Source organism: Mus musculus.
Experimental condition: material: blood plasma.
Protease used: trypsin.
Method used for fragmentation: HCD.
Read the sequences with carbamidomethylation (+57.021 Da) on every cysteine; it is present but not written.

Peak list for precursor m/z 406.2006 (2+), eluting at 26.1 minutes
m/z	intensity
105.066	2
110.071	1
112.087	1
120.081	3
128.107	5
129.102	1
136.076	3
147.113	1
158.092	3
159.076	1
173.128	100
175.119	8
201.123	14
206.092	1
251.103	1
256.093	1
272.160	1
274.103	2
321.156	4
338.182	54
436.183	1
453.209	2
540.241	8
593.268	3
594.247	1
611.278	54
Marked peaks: y1 +R (175.119) | y2 +Y (338.182) | y3 +D (453.209) | y4 +S (540.241) | y5 +A (611.278) | b2 +SI (201.123) | b3 +A (272.160) | y1-NH3 (158.092) | y2-NH3 (321.156) | y3-NH3 (436.183) | y5-H2O (593.268) | y5-NH3 (594.247) | a2 (173.128) | int AS (159.076) | int ASD-H2O (256.093) | int ASD (274.103) | imm. R-NH3 (112.087) | imm. Y (136.076)
Ranking:
  SIASDYR (firm)
Calculated mass: 810.3872 Da
Precursor error: -0.7 ppm
Share of listed intensity explained: 94%
Source protein: Serine (or cysteine) peptidase inhibitor, clade A, member 3K (Serpina3k, A0A0R4J0I1)
Residues: 316-322
Species: Mus musculus
Measured neutral mass: 810.387 Da
Cleavage: one end was not made by the enzyme
Order not shown by the fragments: S1-I2